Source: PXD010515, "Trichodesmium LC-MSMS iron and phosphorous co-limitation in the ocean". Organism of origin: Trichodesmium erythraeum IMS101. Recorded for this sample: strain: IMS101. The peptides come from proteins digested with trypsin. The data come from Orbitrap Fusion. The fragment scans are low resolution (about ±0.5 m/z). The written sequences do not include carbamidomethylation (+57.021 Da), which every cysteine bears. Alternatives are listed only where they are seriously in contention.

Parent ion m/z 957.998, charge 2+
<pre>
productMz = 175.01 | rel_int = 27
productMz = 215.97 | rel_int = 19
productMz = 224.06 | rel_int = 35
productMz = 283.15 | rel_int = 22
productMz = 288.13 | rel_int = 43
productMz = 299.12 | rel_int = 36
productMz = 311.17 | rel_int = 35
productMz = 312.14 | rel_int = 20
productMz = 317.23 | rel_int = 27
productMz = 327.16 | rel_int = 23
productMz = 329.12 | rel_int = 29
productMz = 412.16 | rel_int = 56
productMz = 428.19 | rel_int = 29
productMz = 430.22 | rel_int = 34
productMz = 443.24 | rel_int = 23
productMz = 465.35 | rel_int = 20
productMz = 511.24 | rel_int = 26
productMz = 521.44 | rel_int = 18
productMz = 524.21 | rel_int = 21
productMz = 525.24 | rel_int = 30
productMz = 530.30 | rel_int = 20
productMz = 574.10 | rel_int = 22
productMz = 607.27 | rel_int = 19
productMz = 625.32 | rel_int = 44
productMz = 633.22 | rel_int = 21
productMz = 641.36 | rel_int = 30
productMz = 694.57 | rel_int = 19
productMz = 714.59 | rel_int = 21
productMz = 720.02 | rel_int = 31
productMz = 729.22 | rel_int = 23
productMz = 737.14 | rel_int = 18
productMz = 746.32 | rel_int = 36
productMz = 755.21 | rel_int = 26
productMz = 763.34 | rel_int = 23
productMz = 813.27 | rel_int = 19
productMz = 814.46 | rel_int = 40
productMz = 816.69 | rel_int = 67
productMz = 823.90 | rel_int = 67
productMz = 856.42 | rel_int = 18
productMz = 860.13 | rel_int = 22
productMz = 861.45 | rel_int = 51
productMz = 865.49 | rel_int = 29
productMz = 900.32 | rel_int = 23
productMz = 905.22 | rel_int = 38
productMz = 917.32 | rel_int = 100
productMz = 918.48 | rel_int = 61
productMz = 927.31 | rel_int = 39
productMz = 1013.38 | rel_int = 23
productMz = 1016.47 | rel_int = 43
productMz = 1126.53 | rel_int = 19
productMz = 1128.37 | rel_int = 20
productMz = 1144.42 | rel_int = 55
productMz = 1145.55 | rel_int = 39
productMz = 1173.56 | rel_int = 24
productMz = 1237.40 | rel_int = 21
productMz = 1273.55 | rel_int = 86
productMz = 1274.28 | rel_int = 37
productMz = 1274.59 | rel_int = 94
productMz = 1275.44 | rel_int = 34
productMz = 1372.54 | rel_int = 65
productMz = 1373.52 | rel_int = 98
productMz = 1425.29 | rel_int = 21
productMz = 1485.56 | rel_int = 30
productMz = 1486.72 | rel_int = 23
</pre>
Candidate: LTNTLVEQVGNNSQEIR (99%)
PTMs: none | Chemical formula: C79H135N25O30 | Matched intensity: 40% | Bond coverage: 10 of 16 | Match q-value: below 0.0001 | Source protein: MotA/TolQ/ExbB proton channel domain-containing protein (Tery_1706, Q114V3) | Location: 493-509 | Organism: Trichodesmium erythraeum | Stretches of unproven order: L1-N3, G10-N11, N12-E15
Peaks accounted for: y1 (175.01); y2 (288.13); b3-H2O (311.17); b3 (329.12); b4-H2O (412.16); b4 (430.22); b5-H2O (525.24); b6-NH3 (625.32); y6-NH3 (729.22); y6 (746.32); y8-NH3 (900.32); y8 (917.32); y8 isotope (918.48); y9 (1016.47); y10-H2O (1126.53); y10 (1144.42); y10 isotope (1145.55); y11 (1273.55); y12 (1372.54); y13 (1485.56); y13 isotope (1486.72)